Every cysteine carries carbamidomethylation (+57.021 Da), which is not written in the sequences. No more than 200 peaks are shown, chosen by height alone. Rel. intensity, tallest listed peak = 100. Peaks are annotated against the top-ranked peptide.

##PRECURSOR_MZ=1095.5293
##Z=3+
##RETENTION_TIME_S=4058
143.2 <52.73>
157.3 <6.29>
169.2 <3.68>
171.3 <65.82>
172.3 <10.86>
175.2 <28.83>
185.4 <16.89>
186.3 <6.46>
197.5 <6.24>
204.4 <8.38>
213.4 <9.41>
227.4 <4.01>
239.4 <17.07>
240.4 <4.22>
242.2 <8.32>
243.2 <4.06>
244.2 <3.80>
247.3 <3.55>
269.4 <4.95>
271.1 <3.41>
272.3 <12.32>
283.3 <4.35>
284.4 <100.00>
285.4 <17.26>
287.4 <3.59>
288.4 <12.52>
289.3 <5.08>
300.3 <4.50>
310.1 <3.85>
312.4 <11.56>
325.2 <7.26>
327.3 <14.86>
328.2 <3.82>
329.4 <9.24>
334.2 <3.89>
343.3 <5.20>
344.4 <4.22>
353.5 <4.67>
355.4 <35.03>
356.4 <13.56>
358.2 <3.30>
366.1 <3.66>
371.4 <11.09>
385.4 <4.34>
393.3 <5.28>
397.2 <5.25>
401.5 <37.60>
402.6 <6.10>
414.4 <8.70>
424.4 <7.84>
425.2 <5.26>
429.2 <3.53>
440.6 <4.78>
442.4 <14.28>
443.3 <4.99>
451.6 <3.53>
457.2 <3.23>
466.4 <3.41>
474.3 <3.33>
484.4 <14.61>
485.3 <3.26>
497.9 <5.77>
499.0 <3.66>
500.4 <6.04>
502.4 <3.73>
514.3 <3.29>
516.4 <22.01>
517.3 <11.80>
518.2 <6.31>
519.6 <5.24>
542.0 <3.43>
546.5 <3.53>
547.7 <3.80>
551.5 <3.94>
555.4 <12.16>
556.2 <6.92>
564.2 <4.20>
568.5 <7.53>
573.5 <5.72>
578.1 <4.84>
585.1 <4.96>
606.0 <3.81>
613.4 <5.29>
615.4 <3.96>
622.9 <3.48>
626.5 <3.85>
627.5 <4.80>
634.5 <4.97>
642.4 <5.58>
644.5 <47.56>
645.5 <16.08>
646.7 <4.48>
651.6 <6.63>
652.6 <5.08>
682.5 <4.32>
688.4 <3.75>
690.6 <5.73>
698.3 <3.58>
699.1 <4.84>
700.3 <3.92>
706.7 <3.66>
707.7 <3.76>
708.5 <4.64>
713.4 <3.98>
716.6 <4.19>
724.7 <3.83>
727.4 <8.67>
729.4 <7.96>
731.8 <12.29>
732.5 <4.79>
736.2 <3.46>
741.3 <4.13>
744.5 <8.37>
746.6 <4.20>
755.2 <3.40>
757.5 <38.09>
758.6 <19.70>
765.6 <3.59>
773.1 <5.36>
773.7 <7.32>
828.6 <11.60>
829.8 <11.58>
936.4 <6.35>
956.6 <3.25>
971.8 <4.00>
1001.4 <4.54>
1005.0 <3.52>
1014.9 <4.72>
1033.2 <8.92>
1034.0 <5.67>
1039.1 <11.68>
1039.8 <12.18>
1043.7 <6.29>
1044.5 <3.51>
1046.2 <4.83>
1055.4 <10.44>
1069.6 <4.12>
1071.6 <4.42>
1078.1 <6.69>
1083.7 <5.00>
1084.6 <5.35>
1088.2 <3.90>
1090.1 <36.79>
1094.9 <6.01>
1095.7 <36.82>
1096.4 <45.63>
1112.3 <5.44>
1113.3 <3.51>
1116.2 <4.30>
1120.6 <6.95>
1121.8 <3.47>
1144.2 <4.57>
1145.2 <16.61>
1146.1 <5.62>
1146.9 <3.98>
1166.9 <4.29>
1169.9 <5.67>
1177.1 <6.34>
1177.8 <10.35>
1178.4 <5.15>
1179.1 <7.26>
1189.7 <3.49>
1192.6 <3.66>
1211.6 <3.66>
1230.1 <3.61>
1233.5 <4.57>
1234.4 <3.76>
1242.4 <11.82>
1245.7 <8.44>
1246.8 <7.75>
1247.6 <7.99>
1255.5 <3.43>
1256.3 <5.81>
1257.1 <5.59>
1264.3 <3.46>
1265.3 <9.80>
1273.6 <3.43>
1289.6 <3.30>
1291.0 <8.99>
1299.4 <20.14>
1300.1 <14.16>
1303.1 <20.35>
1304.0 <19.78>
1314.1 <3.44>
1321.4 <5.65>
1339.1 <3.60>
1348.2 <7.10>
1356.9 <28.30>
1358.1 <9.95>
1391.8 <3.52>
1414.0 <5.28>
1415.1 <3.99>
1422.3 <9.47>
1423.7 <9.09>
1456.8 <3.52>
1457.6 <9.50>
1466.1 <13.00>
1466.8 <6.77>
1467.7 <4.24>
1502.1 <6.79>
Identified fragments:
175.2  y1
288.4  y2
401.5  y3
516.4  y4
644.5  y5
757.5  y6
828.6  y7
956.6  y8
1043.7  y9
1055.4  y20 2+
1177.8  y22 2+
1242.4  y23 2+
1299.4  y24 2+
1356.9  y25 2+
1422.3  y26 2+
1466.1  y27 2+
1039.1  y29 3+
171.3  b2
284.4  b3
355.4  b4
442.4  b5
573.5  b6
424.4  b5-H2O
555.4  b6-H2O
143.2  a2
414.4  a5
402.6  y3 iso1
443.3  b5 iso1
645.5  y5 iso1
758.6  y6 iso1
1044.5  y9 iso1
Sequence: AVLASMDNENMHTPDIGGQ(+0.98)GTTSQAIQDIIR, outside chance; else AVLASMDNENMHTPDIGGQGTTSQAIQDIIR selected as M+1, outside chance; else AVLASMDNENMHTPDIGGQGTTSQ(+0.98)AIQDIIR, outside chance; else AVLASMDN(+0.98)ENMHTPDIGGQGTTSQAIQDIIR, outside chance
Protein match: Isocitrate dehydrogenase [NAD] subunit gamma 1, mitochondrial (Idh3g, P70404)
Protein positions: 351-381
Measured neutral mass: 3283.566 Da

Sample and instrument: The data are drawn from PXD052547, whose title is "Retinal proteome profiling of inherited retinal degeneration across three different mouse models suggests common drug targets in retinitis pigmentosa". The specimen is from Mus musculus. The sample: material: retina; genotype: RhoP23H/WT heterozygous; health: retinitis pigmentosa model (autosomal dominant). The proteins underwent trypsin digestion. How were the spectra acquired? On Orbitrap Fusion Lumos, using HCD. The fragment scans are low resolution (about ±0.5 m/z).